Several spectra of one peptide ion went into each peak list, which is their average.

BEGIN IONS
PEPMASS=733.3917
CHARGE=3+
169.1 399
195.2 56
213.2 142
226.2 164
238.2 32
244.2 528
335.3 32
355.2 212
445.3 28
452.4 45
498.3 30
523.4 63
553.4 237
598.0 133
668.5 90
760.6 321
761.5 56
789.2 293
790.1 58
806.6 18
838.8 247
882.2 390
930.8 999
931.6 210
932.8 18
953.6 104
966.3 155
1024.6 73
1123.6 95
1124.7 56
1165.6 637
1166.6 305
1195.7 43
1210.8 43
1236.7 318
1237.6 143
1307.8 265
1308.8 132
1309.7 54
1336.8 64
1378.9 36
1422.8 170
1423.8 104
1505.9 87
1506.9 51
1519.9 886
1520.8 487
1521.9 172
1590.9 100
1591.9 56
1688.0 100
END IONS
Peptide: GLPAPSVAPVWDRDAIPDPPK
Match confidence: 0.99
Chemical formula: C101H156N26O29
Bonds covered: 10 of 20
Matched peaks:
ion	m/z
y(17)^2+	930.8
y(2)	244.2
y(16)^2+	882.2
y(14)^2+	789.2
y(15)^2+	838.8
y(5)	553.4
y(2)-H2O	226.2
y(18)^2+	966.3
y(10)	1123.6
y(13)	1505.9
b(6)	523.4
y(10) M+1	1124.7
y(13) M+1	1506.9
b(10)^2+	445.3

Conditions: Sampled organism(s): Zea mays. Fragmentation was done with HCD. Fragment tolerance: 0.5 m/z.